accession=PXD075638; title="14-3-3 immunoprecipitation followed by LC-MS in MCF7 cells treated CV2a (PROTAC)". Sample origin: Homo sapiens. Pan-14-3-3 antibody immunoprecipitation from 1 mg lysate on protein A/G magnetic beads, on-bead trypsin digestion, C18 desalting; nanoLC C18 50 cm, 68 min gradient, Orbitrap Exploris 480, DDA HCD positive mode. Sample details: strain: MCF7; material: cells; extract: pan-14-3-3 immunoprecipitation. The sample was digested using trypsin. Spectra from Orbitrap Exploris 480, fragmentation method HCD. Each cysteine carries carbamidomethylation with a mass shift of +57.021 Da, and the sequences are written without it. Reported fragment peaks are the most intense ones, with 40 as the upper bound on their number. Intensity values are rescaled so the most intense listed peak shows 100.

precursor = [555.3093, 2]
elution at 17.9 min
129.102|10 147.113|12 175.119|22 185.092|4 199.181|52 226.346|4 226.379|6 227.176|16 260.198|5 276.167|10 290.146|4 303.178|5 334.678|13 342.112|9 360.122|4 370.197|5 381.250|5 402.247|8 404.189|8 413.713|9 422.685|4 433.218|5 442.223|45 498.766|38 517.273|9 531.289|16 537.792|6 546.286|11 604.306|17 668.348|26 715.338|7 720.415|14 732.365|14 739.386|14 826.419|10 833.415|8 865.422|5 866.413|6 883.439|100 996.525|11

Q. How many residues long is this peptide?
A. Peptide length = 10 residues.

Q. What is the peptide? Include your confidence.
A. LLGSAHEVQR (0.99)

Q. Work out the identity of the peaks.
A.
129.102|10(none) 147.113|12(none) 175.119|22(y1) 185.092|4(none) 199.181|52(a2) 226.346|4(none) 226.379|6(none) 227.176|16(b2) 260.198|5(none) 276.167|10(none) 290.146|4(none) 303.178|5(y2) 334.678|13(y5^2) 342.112|9(none) 360.122|4(none) 370.197|5(y6^2) 381.250|5(none) 402.247|8(y3) 404.189|8(none) 413.713|9(y7^2) 422.685|4(none) 433.218|5(y8-H2O^2) 442.223|45(y8^2) 498.766|38(y9^2) 517.273|9(none) 531.289|16(y4) 537.792|6(none) 546.286|11(none) 604.306|17(none) 668.348|26(y5) 715.338|7(none) 720.415|14(none) 732.365|14(none) 739.386|14(y6) 826.419|10(y7) 833.415|8(none) 865.422|5(y8-H2O) 866.413|6(y8-NH3) 883.439|100(y8) 996.525|11(y9)

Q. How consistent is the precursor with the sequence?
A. Using the theoretical m/z of 555.3067, one obtains an error of +4.6 ppm.

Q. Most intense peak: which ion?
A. That's y8 at m/z 883.439, in other words the last 8 residues (GSAHEVQR), charge 1+.

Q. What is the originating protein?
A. Spectrin alpha chain, non-erythrocytic 1 (SPTAN1, Q13813), residues 1228 to 1237.

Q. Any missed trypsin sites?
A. Zero.